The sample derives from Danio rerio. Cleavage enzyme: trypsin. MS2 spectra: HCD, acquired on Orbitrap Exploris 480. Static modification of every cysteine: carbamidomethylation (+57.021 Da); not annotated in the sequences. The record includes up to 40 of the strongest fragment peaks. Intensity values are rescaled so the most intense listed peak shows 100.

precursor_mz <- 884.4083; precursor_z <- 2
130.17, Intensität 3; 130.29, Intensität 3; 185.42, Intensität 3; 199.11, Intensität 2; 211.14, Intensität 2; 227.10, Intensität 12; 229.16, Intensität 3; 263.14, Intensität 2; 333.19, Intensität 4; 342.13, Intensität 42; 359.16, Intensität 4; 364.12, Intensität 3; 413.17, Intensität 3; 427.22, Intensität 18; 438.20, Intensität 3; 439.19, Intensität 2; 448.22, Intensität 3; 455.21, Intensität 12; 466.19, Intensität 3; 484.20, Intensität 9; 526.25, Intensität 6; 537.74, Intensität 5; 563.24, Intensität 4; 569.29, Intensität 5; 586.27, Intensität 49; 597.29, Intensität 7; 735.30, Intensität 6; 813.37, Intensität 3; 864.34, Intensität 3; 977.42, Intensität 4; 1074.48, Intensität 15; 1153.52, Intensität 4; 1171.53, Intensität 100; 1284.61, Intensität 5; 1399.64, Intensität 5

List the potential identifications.
AAPEDIPPLEGDDDASR (very high, 99%)

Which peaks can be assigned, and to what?
1171.53 = y11; 586.27 = y11(2+); 342.13 = PED internal; 1074.48 = y10; 227.10 = PE internal; 455.21 = PEDI internal; 484.20 = b5; 597.29 = b6; 735.30 = y7; 569.29 = a6; 1284.61 = y12; 1399.64 = y13; 537.74 = y10(2+); 563.24 = y5; 1153.52 = y11-H2O; 333.19 = y3; 977.42 = y9; 466.19 = b5-H2O; 448.22 = y4; 813.37 = y15(2+); 864.34 = y8; 413.17 = APED internal; 199.11 = PE-CO internal; 211.14 = IP internal

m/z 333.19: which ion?
m/z 333.19 is identified as y3, representing the last 3 residues (ASR), charge 1+.

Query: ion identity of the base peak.
m/z 1171.53 is y11: the last 11 residues (PPLEGDDDASR), charge 1+.

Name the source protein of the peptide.
Heat shock protein HSP 90-beta (hsp90ab1, O57521), residues 704 to 720.